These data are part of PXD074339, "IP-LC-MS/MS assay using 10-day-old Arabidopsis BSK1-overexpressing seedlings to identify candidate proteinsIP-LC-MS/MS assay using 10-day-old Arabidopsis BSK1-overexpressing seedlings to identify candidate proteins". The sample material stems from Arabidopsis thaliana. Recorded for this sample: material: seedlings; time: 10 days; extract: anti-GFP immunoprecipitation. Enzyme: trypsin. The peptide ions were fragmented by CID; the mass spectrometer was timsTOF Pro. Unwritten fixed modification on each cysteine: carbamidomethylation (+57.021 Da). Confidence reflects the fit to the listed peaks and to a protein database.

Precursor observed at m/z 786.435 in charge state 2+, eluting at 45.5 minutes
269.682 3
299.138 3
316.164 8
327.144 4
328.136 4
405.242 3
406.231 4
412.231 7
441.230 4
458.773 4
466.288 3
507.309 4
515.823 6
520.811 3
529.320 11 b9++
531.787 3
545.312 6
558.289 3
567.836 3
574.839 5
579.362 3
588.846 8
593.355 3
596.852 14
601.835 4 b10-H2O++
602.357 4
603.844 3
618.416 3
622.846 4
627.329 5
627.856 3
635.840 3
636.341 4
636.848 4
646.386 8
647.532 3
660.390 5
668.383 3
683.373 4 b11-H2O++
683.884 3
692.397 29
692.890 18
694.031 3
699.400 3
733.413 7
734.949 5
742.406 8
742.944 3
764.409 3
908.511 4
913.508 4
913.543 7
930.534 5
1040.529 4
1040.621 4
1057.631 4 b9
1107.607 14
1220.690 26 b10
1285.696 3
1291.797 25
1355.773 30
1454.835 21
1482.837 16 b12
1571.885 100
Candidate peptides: {"RTFKLPNSIYYVA": 0.85}
Modified residues: none
Explained intensity: 12%
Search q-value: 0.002